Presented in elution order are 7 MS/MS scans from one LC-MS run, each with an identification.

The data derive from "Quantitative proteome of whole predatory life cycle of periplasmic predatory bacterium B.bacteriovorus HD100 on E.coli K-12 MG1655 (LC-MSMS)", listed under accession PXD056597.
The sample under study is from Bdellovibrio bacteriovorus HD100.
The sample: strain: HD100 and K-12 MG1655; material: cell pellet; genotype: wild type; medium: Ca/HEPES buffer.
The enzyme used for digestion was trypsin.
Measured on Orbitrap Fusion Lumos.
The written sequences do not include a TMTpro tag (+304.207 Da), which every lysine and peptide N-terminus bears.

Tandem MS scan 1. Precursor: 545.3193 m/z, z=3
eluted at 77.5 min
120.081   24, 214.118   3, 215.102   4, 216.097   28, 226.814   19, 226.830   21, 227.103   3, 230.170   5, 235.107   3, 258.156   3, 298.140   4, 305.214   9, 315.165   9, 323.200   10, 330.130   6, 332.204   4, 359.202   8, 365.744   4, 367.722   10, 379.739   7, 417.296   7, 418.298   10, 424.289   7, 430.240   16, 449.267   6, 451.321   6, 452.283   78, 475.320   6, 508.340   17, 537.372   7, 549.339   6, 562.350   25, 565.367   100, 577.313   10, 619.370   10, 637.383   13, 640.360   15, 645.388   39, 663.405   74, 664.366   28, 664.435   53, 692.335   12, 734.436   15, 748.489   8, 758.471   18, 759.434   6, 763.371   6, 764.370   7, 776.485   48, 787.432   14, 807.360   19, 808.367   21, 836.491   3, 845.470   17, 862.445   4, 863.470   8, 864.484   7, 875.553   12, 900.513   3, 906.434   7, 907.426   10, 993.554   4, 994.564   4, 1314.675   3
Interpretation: FSTFIPEGK, very high
Calculated mass: 1632.9372 Da; Organism: Bdellovibrio bacteriovorus; Stretches of unproven order: S2-T3
Fragment assignments:
120.081   24 [Imm-F], 214.118   3 [n/a], 215.102   4 [n/a], 216.097   28 [n/a], 226.814   19 [n/a], 226.830   21 [n/a], 227.103   3 [n/a], 230.170   5 [n/a], 235.107   3 [n/a], 258.156   3 [n/a], 298.140   4 [n/a], 305.214   9 [whole tag], 315.165   9 [n/a], 323.200   10 [n/a], 330.130   6 [n/a], 332.204   4 [y6+++], 359.202   8 [n/a], 365.744   4 [n/a], 367.722   10 [y4++], 379.739   7 [n/a], 417.296   7 [n/a], 418.298   10 [n/a], 424.289   7 [a1+], 430.240   16 [n/a], 449.267   6 [n/a], 451.321   6 [y1+], 452.283   78 [b1+], 475.320   6 [n/a], 508.340   17 [y2+], 537.372   7 [n/a], 549.339   6 [n/a], 562.350   25 [n/a], 565.367   100 [n/a], 577.313   10 [n/a], 619.370   10 [y3-H2O+], 637.383   13 [y3+], 640.360   15 [b3+], 645.388   39 [n/a], 663.405   74 [n/a], 664.366   28 [n/a], 664.435   53 [n/a], 692.335   12 [n/a], 734.436   15 [y4+], 748.489   8 [n/a], 758.471   18 [n/a], 759.434   6 [a4+], 763.371   6 [n/a], 764.370   7 [n/a], 776.485   48 [n/a], 787.432   14 [b4+], 807.360   19 [n/a], 808.367   21 [n/a], 836.491   3 [n/a], 845.470   17 [n/a], 862.445   4 [n/a], 863.470   8 [n/a], 864.484   7 [n/a], 875.553   12 [n/a], 900.513   3 [b5+], 906.434   7 [n/a], 907.426   10 [n/a], 993.554   4 [n/a], 994.564   4 [n/a], 1314.675   3 [n/a]

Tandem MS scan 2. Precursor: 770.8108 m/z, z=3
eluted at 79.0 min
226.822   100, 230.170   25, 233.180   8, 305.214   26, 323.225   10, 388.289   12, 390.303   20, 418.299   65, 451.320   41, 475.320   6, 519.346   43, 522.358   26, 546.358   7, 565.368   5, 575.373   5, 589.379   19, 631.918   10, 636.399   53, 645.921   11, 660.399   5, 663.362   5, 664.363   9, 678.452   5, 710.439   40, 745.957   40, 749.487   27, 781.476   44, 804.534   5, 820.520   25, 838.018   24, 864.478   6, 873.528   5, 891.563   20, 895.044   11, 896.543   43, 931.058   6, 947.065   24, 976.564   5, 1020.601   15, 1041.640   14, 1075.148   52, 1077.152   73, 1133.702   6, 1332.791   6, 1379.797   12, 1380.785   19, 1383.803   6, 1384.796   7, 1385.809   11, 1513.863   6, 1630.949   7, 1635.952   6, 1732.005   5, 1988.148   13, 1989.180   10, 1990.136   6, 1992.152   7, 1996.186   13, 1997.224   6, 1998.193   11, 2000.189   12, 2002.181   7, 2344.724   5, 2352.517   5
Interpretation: ITPEKLEAAINAK, very high
Calculated mass: 2309.4140 Da; Organism: Bdellovibrio bacteriovorus; Stretches of unproven order: P3-K5
Fragment assignments:
226.822   100 [n/a], 230.170   25 [n/a], 233.180   8 [n/a], 305.214   26 [whole tag], 323.225   10 [n/a], 388.289   12 [n/a], 390.303   20 [a1+], 418.299   65 [b1+], 451.320   41 [y1+], 475.320   6 [n/a], 519.346   43 [b2+], 522.358   26 [y2+], 546.358   7 [n/a], 565.368   5 [n/a], 575.373   5 [n/a], 589.379   19 [b5++], 631.918   10 [n/a], 636.399   53 [y3+], 645.921   11 [b6++], 660.399   5 [n/a], 663.362   5 [n/a], 664.363   9 [n/a], 678.452   5 [n/a], 710.439   40 [b7++], 745.957   40 [b8++], 749.487   27 [y4+], 781.476   44 [b9++], 804.534   5 [n/a], 820.520   25 [y5+], 838.018   24 [b10++], 864.478   6 [n/a], 873.528   5 [n/a], 891.563   20 [y6+], 895.044   11 [b11++], 896.543   43 [y11++], 931.058   6 [n/a], 947.065   24 [y12++], 976.564   5 [n/a], 1020.601   15 [y7+], 1041.640   14 [n/a], 1075.148   52 [n/a], 1077.152   73 [n/a], 1133.702   6 [n/a], 1332.791   6 [n/a], 1379.797   12 [n/a], 1380.785   19 [n/a], 1383.803   6 [n/a], 1384.796   7 [n/a], 1385.809   11 [n/a], 1513.863   6 [n/a], 1630.949   7 [n/a], 1635.952   6 [n/a], 1732.005   5 [n/a], 1988.148   13 [n/a], 1989.180   10 [n/a], 1990.136   6 [n/a], 1992.152   7 [n/a], 1996.186   13 [n/a], 1997.224   6 [n/a], 1998.193   11 [n/a], 2000.189   12 [n/a], 2002.181   7 [n/a], 2344.724   5 [n/a], 2352.517   5 [n/a]

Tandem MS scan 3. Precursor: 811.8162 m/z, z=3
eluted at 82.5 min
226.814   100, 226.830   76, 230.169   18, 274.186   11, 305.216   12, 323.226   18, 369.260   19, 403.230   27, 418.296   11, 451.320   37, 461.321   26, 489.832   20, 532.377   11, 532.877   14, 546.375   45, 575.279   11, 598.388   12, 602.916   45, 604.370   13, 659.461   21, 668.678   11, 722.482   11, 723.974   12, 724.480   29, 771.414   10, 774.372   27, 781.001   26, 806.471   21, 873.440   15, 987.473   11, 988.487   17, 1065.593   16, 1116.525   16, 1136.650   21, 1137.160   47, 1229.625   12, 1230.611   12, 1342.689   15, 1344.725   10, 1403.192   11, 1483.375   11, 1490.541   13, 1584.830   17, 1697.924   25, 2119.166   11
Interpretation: KIAGILLENVAQGDEVR, very high
Calculated mass: 2432.4248 Da; Organism: Bdellovibrio bacteriovorus; Stretches of unproven order: I2-A3, A11-Q12, G13-D14, V16-R17
Fragment assignments:
226.814   100 [n/a], 226.830   76 [n/a], 230.169   18 [n/a], 274.186   11 [y2+], 305.216   12 [whole tag], 323.226   18 [n/a], 369.260   19 [b1++], 403.230   27 [y3+], 418.296   11 [n/a], 451.320   37 [n/a], 461.321   26 [b3++], 489.832   20 [b4++], 532.377   11 [n/a], 532.877   14 [n/a], 546.375   45 [b5++], 575.279   11 [y5+], 598.388   12 [n/a], 602.916   45 [b6++], 604.370   13 [n/a], 659.461   21 [b7++], 668.678   11 [n/a], 722.482   11 [n/a], 723.974   12 [b8++], 724.480   29 [n/a], 771.414   10 [n/a], 774.372   27 [y7+], 781.001   26 [b9++], 806.471   21 [n/a], 873.440   15 [y8+], 987.473   11 [y9+], 988.487   17 [n/a], 1065.593   16 [n/a], 1116.525   16 [y10+], 1136.650   21 [n/a], 1137.160   47 [n/a], 1229.625   12 [n/a], 1230.611   12 [n/a], 1342.689   15 [y12+], 1344.725   10 [n/a], 1403.192   11 [n/a], 1483.375   11 [n/a], 1490.541   13 [n/a], 1584.830   17 [n/a], 1697.924   25 [n/a], 2119.166   11 [n/a]

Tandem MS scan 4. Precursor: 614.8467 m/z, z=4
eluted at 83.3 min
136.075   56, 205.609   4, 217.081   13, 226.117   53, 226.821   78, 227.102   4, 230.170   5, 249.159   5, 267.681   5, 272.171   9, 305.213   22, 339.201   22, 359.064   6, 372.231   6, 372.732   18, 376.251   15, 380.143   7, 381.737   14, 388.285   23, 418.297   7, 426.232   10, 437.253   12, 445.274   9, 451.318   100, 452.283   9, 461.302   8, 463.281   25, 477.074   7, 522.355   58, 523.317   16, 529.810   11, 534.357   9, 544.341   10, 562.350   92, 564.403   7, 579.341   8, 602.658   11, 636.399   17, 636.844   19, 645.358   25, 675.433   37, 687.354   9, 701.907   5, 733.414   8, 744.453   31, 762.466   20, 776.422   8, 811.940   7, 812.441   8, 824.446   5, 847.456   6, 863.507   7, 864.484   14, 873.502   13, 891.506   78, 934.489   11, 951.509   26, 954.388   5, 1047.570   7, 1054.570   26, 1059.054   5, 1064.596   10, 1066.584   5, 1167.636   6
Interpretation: ASVLSEYLPQISNNNAK, very high
Calculated mass: 2455.3568 Da; Organism: Bdellovibrio bacteriovorus; Stretches of unproven order: P9-Q10
Fragment assignments:
136.075   56 [Imm-Y], 205.609   4 [n/a], 217.081   13 [internal SE], 226.117   53 [internal PQ], 226.821   78 [n/a], 227.102   4 [n/a], 230.170   5 [n/a], 249.159   5 [n/a], 267.681   5 [n/a], 272.171   9 [n/a], 305.213   22 [whole tag], 339.201   22 [internal LPQ], 359.064   6 [n/a], 372.231   6 [n/a], 372.732   18 [n/a], 376.251   15 [b1+], 380.143   7 [internal SEY], 381.737   14 [n/a], 388.285   23 [n/a], 418.297   7 [n/a], 426.232   10 [internal PQIS], 437.253   12 [n/a], 445.274   9 [b2-H2O+], 451.318   100 [y1+], 452.283   9 [internal LPQI], 461.302   8 [n/a], 463.281   25 [b2+], 477.074   7 [n/a], 522.355   58 [y2+], 523.317   16 [n/a], 529.810   11 [n/a], 534.357   9 [a3+], 544.341   10 [b3-H2O+], 562.350   92 [b3+], 564.403   7 [n/a], 579.341   8 [n/a], 602.658   11 [n/a], 636.399   17 [y3+], 636.844   19 [y9-NH3++], 645.358   25 [y9++], 675.433   37 [b4+], 687.354   9 [n/a], 701.907   5 [y10++], 733.414   8 [y4-NH3+], 744.453   31 [b5-H2O+], 762.466   20 [b5+], 776.422   8 [n/a], 811.940   7 [n/a], 812.441   8 [n/a], 824.446   5 [n/a], 847.456   6 [y5-NH3+], 863.507   7 [a6+], 864.484   14 [y5+], 873.502   13 [b6-H2O+], 891.506   78 [b6+], 934.489   11 [y6-NH3+], 951.509   26 [y6+], 954.388   5 [n/a], 1047.570   7 [y7-NH3+], 1054.570   26 [b7+], 1059.054   5 [n/a], 1064.596   10 [y7+], 1066.584   5 [n/a], 1167.636   6 [n/a]

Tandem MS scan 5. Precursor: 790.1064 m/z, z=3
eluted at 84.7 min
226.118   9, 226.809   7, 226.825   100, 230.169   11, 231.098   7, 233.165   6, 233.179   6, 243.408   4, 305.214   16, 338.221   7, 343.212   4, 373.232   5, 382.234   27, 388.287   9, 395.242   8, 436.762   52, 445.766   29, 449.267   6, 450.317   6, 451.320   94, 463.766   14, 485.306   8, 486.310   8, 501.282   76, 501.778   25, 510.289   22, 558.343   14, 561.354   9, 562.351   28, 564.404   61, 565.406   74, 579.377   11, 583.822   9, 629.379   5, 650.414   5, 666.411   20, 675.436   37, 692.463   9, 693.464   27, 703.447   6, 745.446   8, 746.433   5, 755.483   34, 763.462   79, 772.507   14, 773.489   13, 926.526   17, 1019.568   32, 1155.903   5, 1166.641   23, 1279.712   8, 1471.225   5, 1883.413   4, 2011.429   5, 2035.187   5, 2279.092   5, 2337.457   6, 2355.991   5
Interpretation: GSLLNTEFLYYPSQK, very high
Calculated mass: 2367.2971 Da; Organism: Bdellovibrio bacteriovorus; Stretches of unproven order: G1-S2, N5-E7
Fragment assignments:
226.118   9 [n/a], 226.809   7 [n/a], 226.825   100 [n/a], 230.169   11 [n/a], 231.098   7 [n/a], 233.165   6 [n/a], 233.179   6 [n/a], 243.408   4 [n/a], 305.214   16 [whole tag], 338.221   7 [n/a], 343.212   4 [n/a], 373.232   5 [y4-H2O++], 382.234   27 [y4++], 388.287   9 [n/a], 395.242   8 [n/a], 436.762   52 [n/a], 445.766   29 [n/a], 449.267   6 [b2+], 450.317   6 [n/a], 451.320   94 [y1+], 463.766   14 [y5++], 485.306   8 [n/a], 486.310   8 [n/a], 501.282   76 [n/a], 501.778   25 [n/a], 510.289   22 [n/a], 558.343   14 [n/a], 561.354   9 [n/a], 562.351   28 [b3+], 564.404   61 [n/a], 565.406   74 [n/a], 579.377   11 [y2+], 583.822   9 [n/a], 629.379   5 [n/a], 650.414   5 [n/a], 666.411   20 [y3+], 675.436   37 [b4+], 692.463   9 [n/a], 693.464   27 [n/a], 703.447   6 [n/a], 745.446   8 [y4-H2O+], 746.433   5 [y4-NH3+], 755.483   34 [n/a], 763.462   79 [y4+], 772.507   14 [n/a], 773.489   13 [n/a], 926.526   17 [y5+], 1019.568   32 [b7+], 1155.903   5 [n/a], 1166.641   23 [b8+], 1279.712   8 [b9+], 1471.225   5 [n/a], 1883.413   4 [n/a], 2011.429   5 [n/a], 2035.187   5 [n/a], 2279.092   5 [n/a], 2337.457   6 [n/a], 2355.991   5 [n/a]

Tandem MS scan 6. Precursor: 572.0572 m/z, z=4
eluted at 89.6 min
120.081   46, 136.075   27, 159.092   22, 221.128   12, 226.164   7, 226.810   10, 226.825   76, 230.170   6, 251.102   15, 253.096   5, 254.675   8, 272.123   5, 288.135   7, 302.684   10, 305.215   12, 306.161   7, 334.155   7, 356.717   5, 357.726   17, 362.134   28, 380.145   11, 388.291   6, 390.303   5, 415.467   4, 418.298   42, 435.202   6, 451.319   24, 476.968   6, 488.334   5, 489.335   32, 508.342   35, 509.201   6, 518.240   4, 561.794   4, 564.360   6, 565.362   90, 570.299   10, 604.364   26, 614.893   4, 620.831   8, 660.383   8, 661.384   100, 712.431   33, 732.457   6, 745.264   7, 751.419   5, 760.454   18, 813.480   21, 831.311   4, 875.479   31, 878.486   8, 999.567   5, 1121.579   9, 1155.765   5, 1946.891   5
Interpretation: LADGVDYTFWTFGGK, very high
Calculated mass: 2284.2025 Da; Organism: Bdellovibrio bacteriovorus; Stretches of unproven order: Y7-F9
Fragment assignments:
120.081   46 [Imm-F], 136.075   27 [Imm-Y], 159.092   22 [Imm-W], 221.128   12 [n/a], 226.164   7 [y1++], 226.810   10 [n/a], 226.825   76 [n/a], 230.170   6 [n/a], 251.102   15 [n/a], 253.096   5 [n/a], 254.675   8 [y2++], 272.123   5 [internal DGV], 288.135   7 [internal WT], 302.684   10 [n/a], 305.215   12 [whole tag], 306.161   7 [internal FW-CO], 334.155   7 [internal FW], 356.717   5 [y4++], 357.726   17 [n/a], 362.134   28 [internal DYT-H2O], 380.145   11 [internal DYT], 388.291   6 [n/a], 390.303   5 [a1+], 415.467   4 [n/a], 418.298   42 [b1+], 435.202   6 [internal TFW], 451.319   24 [y1+], 476.968   6 [n/a], 488.334   5 [n/a], 489.335   32 [b2+], 508.342   35 [y2+], 509.201   6 [n/a], 518.240   4 [n/a], 561.794   4 [n/a], 564.360   6 [n/a], 565.362   90 [y3+], 570.299   10 [n/a], 604.364   26 [b3+], 614.893   4 [n/a], 620.831   8 [n/a], 660.383   8 [n/a], 661.384   100 [b4+], 712.431   33 [y4+], 732.457   6 [a5+], 745.264   7 [n/a], 751.419   5 [n/a], 760.454   18 [b5+], 813.480   21 [y5+], 831.311   4 [n/a], 875.479   31 [b6+], 878.486   8 [n/a], 999.567   5 [y6+], 1121.579   9 [b8-H2O+], 1155.765   5 [n/a], 1946.891   5 [n/a]

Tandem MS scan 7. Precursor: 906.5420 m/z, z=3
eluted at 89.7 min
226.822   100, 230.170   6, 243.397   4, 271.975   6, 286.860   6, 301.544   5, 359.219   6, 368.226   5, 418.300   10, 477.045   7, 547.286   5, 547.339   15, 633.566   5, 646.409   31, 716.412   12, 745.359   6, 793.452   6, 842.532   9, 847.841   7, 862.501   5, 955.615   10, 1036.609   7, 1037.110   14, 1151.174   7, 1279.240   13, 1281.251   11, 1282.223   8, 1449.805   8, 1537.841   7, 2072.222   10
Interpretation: IEVPVLIISGEKDMVTPIR, high
Calculated mass: 2716.6058 Da; Organism: Bdellovibrio bacteriovorus; Stretches of unproven order: P4-V5, I7-S9, G10-D13, M14-R19
Fragment assignments:
226.822   100 [n/a], 230.170   6 [n/a], 243.397   4 [n/a], 271.975   6 [n/a], 286.860   6 [n/a], 301.544   5 [n/a], 359.219   6 [n/a], 368.226   5 [y3-NH3+], 418.300   10 [b1+], 477.045   7 [n/a], 547.286   5 [n/a], 547.339   15 [b2+], 633.566   5 [n/a], 646.409   31 [b3+], 716.412   12 [y6+], 745.359   6 [n/a], 793.452   6 [n/a], 842.532   9 [b5+], 847.841   7 [n/a], 862.501   5 [n/a], 955.615   10 [b6+], 1036.609   7 [y16++], 1037.110   14 [y16++ iso1], 1151.174   7 [n/a], 1279.240   13 [n/a], 1281.251   11 [n/a], 1282.223   8 [n/a], 1449.805   8 [y10+], 1537.841   7 [n/a], 2072.222   10 [y16+]